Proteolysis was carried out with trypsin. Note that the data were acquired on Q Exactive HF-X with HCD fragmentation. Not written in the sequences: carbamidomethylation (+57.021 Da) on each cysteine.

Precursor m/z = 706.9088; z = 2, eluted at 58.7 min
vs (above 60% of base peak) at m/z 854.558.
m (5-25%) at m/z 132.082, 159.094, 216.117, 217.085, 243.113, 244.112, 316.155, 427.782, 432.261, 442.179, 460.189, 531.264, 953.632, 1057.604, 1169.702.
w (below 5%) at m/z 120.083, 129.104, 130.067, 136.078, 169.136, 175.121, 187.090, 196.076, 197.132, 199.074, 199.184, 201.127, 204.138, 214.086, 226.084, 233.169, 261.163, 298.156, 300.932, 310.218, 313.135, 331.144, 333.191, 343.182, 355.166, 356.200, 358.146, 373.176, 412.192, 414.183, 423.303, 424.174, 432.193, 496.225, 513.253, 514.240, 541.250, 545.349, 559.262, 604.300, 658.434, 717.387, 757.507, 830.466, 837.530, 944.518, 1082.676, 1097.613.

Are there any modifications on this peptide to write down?
No reportable modification.

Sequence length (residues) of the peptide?
The peptide is 13 residues long.

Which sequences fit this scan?
GWSEVPVLIVSAR (confidence 99%)

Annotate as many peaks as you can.
y8 at 854.558 | b2 at 244.112 | y11 at 1169.702 | b4-H2O at 442.179 | a2 at 216.117 | y9 at 953.632 | internal SE at 217.085 | immonium W at 159.094 | b4 at 460.189 | a5 at 531.264 | internal SEV at 316.155 | y4 at 432.261 | y8^2+ at 427.782 | b3 at 331.144 | y10 at 1082.676 | b3-H2O at 313.135 | b5-H2O at 541.250 | y6 at 658.434 | b5 at 559.262 | y5 at 545.349 | y3 at 333.191 | y1 at 175.121 | internal SE-H2O at 199.074 | internal PVL at 310.218 | internal VP at 197.132 | y7 at 757.507 | internal VP-CO at 169.136 | a4 at 432.193 | internal PVLI at 423.303 | y8-NH3 at 837.530
Likely co-fragmented peptide: NQILNIIGDVEGK (2+, m/z 706.90): y2 at 204.138 | b2 at 243.113 | b3 at 356.200 | y6 at 604.300 | y7 at 717.387 | y9 at 944.518 | y10 at 1057.604